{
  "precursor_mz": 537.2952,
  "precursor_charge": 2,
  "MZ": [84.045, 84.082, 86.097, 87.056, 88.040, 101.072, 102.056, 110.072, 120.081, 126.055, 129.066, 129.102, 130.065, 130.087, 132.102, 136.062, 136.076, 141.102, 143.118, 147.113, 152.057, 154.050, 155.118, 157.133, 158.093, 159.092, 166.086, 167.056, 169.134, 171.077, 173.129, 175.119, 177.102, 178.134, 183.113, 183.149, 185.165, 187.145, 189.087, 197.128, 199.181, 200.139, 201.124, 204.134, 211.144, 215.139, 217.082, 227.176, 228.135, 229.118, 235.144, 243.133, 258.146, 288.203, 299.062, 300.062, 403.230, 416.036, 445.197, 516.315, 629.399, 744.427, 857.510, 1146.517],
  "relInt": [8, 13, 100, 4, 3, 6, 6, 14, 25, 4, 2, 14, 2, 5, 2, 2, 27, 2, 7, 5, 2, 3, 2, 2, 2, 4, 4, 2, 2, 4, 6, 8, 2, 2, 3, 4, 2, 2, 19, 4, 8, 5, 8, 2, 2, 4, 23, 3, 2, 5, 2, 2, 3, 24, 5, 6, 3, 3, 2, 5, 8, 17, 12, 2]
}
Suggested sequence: SEIDLLDIR
Match confidence: 90%
Competing matches: SELDLLDIR (10%)
Formula: C46H80N12O17
Explained intensity: 55%
Backbone bonds with an ion: 7 of 8
Precursor neutral mass: 1072.576 Da
Residues whose order the peaks leave open: S1-E2
Peak identities for the first candidate: y1 +R 175.119, y2 +I 288.203, y3 +D 403.230, y4 +L 516.315, y5 +L 629.399, y6 +D 744.427, y7 +I 857.510, b2 +SE 217.082, b4 +ID 445.197, y1-NH3 158.093, a2 189.087, int. LL-CO 199.181, int. ID-CO 201.124, int. EI-CO 215.139, int. LL 227.176, int. ID 229.118, int. EI 243.133, imm. E-H2O 84.045, imm. L/I 86.097, imm. D 88.040, imm. E 102.056

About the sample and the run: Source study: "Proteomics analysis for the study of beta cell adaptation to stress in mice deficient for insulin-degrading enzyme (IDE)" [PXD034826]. The sample comes from Mus musculus. Peptides were generated by digestion with trypsin. Measured on timsTOF. Processing: isotope clusters collapsed and converted to charge 1; other peaks left as measured.